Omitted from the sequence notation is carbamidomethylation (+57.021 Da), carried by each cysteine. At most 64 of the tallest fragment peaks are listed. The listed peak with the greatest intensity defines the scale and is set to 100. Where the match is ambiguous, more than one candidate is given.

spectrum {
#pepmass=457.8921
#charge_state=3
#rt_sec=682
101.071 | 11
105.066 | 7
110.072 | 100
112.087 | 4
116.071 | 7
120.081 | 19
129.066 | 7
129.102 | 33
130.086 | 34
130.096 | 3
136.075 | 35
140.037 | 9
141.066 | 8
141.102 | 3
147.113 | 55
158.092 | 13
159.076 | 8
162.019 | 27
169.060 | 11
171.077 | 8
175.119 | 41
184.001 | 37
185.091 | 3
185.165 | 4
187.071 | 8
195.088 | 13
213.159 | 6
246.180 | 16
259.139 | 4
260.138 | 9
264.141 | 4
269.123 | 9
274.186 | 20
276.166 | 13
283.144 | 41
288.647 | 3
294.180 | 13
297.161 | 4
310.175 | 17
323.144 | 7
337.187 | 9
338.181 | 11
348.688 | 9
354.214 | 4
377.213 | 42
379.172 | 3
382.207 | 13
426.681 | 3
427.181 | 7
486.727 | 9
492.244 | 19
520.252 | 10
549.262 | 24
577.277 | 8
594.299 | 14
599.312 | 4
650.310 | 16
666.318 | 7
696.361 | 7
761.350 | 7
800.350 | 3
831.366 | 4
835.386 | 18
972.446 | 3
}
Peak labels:
a_1 101.07
imm(H) 110.07
imm(R-NH3) 112.09
internal GT-H2O 141.07
a_2 158.09
internal GT 159.08
b_2-NH3 169.06
y_1 175.12
internal HG 195.09
a_3 259.14
b_5-H2O 2+ 260.14
b_3-H2O 269.12
y_2 276.17
b_6-H2O 2+ 288.65
internal HGQ 323.14
y_3 377.21
b_4-H2O 382.21
y_9 2+ 486.73
y_4 492.24
b_5-NH3 520.25
y_5 549.26
b_6-NH3 577.28
b_6 594.30
y_6 650.31
y_8 835.39
y_9 972.45
Best candidate: QGTIHGQTGDTTR, probability 0.99
Mods: none
Molecular formula: C54H90N20O22
Share of listed intensity explained: 46%
Backbone bonds with an ion: 9 of 12
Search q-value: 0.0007
Source protein: Filaggrin-2 (FLG2, Q5D862)
Residues: 2144-2156
Stretches of unproven order: Q1-I4

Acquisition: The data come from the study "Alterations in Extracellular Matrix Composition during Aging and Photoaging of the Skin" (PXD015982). The sample was obtained from Homo sapiens. Enzyme used for proteolysis: trypsin. Run on LTQ Orbitrap Velos.